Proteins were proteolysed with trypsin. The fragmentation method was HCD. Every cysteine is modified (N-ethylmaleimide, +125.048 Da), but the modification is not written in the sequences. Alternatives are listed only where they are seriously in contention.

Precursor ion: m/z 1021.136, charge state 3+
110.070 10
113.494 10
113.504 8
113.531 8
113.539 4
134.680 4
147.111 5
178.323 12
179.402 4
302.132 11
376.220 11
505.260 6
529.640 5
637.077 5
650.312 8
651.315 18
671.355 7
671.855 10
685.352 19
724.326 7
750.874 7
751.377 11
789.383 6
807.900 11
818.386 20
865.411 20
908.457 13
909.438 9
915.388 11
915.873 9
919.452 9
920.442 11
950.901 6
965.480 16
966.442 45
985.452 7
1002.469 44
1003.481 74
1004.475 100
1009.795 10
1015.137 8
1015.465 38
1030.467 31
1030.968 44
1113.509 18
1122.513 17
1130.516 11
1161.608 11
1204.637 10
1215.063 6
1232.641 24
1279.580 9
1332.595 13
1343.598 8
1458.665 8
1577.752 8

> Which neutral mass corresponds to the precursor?
Multiplying (m/z − 1.00728) by 3 gives a neutral mass of 3060.386 Da.

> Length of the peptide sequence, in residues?
28 residues in total.

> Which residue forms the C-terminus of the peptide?
K (lysine).

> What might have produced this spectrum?
RFGFSEAIGPVAHMNDSDQPSPSEETQK 0.99

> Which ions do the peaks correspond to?
110.070 immonium H; 147.111 y1; 376.220 y3; 505.260 y4; 650.312 int. PVAHMN; 685.352 b13²⁺; 724.326 y13²⁺; 750.874 b14²⁺; 751.377 b14²⁺ iso1; 807.900 b15²⁺; 818.386 y7; 865.411 b16²⁺; 908.457 b8; 915.388 y16²⁺; 950.901 y17²⁺; 965.480 b9; 966.442 b18²⁺; 985.452 y9-NH3; 1002.469 y9; 1015.137 precursor-H2O³⁺; 1015.465 precursor-NH3³⁺; 1030.467 b19²⁺; 1030.968 b19²⁺ iso1; 1113.509 y10-NH3; 1122.513 b21²⁺; 1130.516 y10; 1161.608 b11; 1232.641 b12; 1332.595 y12; 1343.598 b25²⁺

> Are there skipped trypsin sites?
The missed-cleavage count is 1, with no cut after R1.

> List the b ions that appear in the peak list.
b8, b9, b11, b12, b13, b14, b15, b16, b18, b19, b21 and b25.